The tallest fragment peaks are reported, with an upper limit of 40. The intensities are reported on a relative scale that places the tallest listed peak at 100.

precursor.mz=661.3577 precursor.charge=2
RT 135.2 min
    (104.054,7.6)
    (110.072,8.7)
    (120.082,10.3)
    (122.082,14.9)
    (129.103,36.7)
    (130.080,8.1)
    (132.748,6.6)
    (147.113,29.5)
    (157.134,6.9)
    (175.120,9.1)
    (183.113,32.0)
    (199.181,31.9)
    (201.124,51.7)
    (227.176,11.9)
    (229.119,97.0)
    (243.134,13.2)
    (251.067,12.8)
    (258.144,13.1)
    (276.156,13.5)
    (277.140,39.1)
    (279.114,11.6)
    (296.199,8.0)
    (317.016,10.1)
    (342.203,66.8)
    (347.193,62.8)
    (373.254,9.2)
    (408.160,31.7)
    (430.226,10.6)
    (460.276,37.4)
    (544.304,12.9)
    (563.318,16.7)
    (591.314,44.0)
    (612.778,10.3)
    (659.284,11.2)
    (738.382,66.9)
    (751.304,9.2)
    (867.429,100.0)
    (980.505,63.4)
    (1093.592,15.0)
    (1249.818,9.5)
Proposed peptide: LDLLEFMIAEK (0.99)
Modified residues: none
Chemical formula: C61H100N12O18S
Calculated mass: 1320.6999 Da
Backbone bonds with an ion: 9 of 10
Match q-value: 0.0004
Neutral mass: 1320.701 Da
Fragment annotation:
    (104.054,7.6) = immonium M
    (110.072,8.7) = ?
    (120.082,10.3) = immonium F
    (122.082,14.9) = ?
    (129.103,36.7) = y(1)-H2O
    (130.080,8.1) = ?
    (132.748,6.6) = ?
    (147.113,29.5) = y(1)
    (157.134,6.9) = ?
    (175.120,9.1) = ?
    (183.113,32.0) = ?
    (199.181,31.9) = int LL-CO
    (201.124,51.7) = a(2)
    (227.176,11.9) = int LL
    (229.119,97.0) = b(2)
    (243.134,13.2) = int LE
    (251.067,12.8) = ?
    (258.144,13.1) = y(2)-H2O
    (276.156,13.5) = y(2)
    (277.140,39.1) = ?
    (279.114,11.6) = int FM
    (296.199,8.0) = ?
    (317.016,10.1) = ?
    (342.203,66.8) = b(3)
    (347.193,62.8) = y(3)
    (373.254,9.2) = ?
    (408.160,31.7) = int EFM
    (430.226,10.6) = ?
    (460.276,37.4) = y(4)
    (544.304,12.9) = ?
    (563.318,16.7) = ?
    (591.314,44.0) = y(5)
    (612.778,10.3) = ?
    (659.284,11.2) = ?
    (738.382,66.9) = y(6)
    (751.304,9.2) = ?
    (867.429,100.0) = y(7)
    (980.505,63.4) = y(8)
    (1093.592,15.0) = y(9)
    (1249.818,9.5) = ?

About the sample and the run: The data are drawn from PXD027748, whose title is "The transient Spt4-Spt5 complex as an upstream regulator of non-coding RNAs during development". The sample was sourced from Paramecium tetraurelia. Conditions of this sample: material: whole-cell extract; time: beginning of sexual cycle (meiosis); medium: WGP medium, then starved; extract: anti-FLAG immunoprecipitate. Digestion of the proteins employed trypsin. The mass spectrometer used for acquisition was Q Exactive.